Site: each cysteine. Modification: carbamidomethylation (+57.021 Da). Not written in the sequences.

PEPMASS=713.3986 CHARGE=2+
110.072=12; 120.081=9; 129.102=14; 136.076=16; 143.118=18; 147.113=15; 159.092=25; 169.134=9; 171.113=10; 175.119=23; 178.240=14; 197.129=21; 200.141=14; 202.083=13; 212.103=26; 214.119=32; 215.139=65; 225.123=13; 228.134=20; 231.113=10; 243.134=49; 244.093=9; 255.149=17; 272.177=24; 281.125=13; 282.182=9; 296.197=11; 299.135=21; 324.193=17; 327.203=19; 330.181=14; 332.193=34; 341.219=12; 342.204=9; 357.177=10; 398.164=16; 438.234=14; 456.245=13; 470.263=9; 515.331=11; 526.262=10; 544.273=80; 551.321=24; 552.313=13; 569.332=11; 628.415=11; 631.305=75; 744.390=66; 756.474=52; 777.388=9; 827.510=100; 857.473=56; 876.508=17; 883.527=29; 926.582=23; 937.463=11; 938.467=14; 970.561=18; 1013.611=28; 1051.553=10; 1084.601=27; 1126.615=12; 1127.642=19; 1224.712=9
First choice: ELVNLILSPDGQK - 99%
Modifications: none | Intensity explained: 49% | Backbone bonds with an ion: 9 of 12 | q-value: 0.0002
Peak annotations:
mz,ion
129.102,y(1)-H2O
147.113,y(1)
200.141,internal-NL-CO
214.119,internal-VN
215.139,a(2)
225.123,b(2)-H2O
228.134,internal-NL
243.134,b(2)
324.193,b(3)-H2O
327.203,internal-LVN
332.193,y(3)
341.219,internal-NLI
342.204,b(3)
438.234,b(4)-H2O
456.245,b(4)
526.262,y(5)-H2O
544.273,y(5)
551.321,b(5)-H2O
569.332,b(5)
631.305,y(6)
744.390,y(7)
857.473,y(8)
970.561,y(9)
1084.601,y(10)

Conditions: The sample was sourced from Moorella thermoacetica ATCC 39073. Sample details: strain: ATCC 39073. The digestion used trypsin. Acquired on Orbitrap Fusion Lumos with HCD.